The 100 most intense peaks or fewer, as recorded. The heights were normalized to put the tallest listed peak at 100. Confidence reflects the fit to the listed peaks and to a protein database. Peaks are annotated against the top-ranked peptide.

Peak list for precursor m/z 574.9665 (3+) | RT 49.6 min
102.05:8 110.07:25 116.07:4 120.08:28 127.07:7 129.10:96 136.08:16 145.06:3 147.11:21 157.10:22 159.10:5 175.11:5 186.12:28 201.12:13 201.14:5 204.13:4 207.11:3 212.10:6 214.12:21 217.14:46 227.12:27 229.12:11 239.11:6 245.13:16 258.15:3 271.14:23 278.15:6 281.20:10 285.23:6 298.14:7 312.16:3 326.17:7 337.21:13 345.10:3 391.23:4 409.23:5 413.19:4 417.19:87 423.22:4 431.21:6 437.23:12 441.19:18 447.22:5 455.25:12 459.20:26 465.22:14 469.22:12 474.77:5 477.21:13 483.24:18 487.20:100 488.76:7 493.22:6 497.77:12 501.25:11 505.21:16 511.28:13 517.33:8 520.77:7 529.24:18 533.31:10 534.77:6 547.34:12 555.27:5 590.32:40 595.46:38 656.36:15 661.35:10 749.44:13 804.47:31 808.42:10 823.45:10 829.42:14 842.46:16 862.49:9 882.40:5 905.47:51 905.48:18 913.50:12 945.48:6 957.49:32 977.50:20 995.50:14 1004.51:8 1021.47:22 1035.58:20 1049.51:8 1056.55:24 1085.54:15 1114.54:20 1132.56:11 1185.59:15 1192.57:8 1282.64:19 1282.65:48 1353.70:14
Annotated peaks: 147.11: y1+ +K, 278.15: y2+ +M, 656.36: y5+ +LQH, 842.46: y7+ +SV, 957.49: y8+ +D, 1056.55: y9+ +V, 1185.59: y10+ +E, 1282.65: y11+ +P, 1353.70: y12+ +A, 271.14: b3+ +GVN, 129.10: a2+, 298.14: int. APE, 326.17: int. PEV, 102.05: immonium E, 110.07: immonium H
Sequence: GVNVAPEVDSVLQHMK
Match probability: 0.99
Calculated monoisotopic mass: 1721.8771 Da
Precursor mass error: +0.4 ppm
Matched intensity: 23%
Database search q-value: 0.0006
Precursor neutral mass: 1721.878 Da
Order not shown by the fragments: G1-N3, S10-V11, L12-H14

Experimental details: Peptides were produced with trypsin as the protease.